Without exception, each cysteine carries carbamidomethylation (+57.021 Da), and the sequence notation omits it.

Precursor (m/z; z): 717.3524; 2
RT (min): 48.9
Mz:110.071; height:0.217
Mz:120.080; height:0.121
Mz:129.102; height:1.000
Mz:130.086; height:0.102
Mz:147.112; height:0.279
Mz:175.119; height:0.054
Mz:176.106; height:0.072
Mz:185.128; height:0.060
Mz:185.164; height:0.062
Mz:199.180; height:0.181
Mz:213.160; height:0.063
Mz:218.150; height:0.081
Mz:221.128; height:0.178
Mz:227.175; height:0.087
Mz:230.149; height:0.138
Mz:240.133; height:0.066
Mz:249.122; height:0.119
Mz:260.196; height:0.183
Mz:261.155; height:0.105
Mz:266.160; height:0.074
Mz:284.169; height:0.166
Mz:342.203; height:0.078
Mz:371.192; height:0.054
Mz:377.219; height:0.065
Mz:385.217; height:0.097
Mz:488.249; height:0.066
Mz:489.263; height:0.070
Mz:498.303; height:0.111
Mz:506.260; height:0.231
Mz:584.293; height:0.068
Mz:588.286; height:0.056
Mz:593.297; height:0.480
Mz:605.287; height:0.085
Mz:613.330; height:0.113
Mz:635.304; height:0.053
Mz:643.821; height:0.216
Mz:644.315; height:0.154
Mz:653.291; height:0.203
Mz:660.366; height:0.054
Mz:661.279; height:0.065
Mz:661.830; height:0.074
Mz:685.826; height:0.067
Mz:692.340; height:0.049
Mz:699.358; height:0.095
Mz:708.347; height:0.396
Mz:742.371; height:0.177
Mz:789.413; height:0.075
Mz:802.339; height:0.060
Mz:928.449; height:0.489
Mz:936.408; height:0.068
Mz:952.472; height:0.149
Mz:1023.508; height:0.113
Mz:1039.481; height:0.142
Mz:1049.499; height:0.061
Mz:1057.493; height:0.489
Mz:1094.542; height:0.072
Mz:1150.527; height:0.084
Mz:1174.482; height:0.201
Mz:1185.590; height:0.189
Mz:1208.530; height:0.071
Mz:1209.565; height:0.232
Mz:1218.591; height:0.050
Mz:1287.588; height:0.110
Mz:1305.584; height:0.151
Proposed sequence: FTKEWEDLTHK (0.99)
Calculated mass: 1432.6987 Da
Error: -5.9 ppm
Share of listed intensity explained: 65%
Cleavages seen: 10 of 10
Peak identities: 129.102: y1-H2O | 928.449: y7 | 1057.493: y8 | 593.297: y9++ | 708.347: prec-H2O++ | 147.112: y1 | 506.260: b4 | 110.071: imm. H | 643.821: y10++ | 1185.590: y9 | 221.128: a2 | 742.371: y6 | 284.169: y2 | 1039.481: y8-H2O | 230.149: int TK | 120.080: imm. F | 249.122: b2 | 613.330: y5 | 498.303: y4 | 1287.588: b10 | 130.086: y1-NH3 | 385.217: y3 | 1150.527: b9 | 266.160: y2-H2O | 584.293: y9-H2O++ | 936.408: b7 | 488.249: b4-H2O | 377.219: b3 | 1049.499: b8 | 635.304: b10-H2O++ | 692.340: b5

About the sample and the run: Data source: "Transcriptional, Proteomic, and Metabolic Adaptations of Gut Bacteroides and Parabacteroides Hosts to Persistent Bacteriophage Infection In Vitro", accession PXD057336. The protease here was trypsin. Fragmentation by HCD; spectra measured on Orbitrap Exploris 480.